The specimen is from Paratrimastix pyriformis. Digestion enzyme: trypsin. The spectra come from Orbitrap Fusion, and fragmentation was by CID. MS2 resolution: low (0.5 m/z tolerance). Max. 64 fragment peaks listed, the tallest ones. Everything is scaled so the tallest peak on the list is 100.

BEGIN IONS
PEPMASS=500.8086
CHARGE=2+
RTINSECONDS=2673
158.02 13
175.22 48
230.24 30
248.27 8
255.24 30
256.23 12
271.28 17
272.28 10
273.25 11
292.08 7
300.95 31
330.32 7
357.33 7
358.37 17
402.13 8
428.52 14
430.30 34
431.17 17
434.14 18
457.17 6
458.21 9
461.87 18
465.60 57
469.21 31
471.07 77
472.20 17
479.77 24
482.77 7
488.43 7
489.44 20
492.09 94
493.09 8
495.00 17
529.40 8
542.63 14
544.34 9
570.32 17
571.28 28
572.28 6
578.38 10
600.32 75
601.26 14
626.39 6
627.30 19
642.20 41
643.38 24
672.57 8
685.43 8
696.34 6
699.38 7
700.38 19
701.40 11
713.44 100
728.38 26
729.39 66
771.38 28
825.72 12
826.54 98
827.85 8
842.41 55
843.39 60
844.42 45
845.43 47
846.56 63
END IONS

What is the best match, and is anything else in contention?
{"RMAAVALLR": "99%"}

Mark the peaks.
175.22: y1 | 571.28: y5 | 642.20: y6 | 713.44: y7 | 430.30: b4 | 529.40: b5 | 600.32: b6 | 300.95: b6^2 | 826.54: b8 | 158.02: y1-17 | 685.43: a7 | 271.28: b2-17 or y2-17 | 492.09: prec-18^2 | 601.26: b6 isotope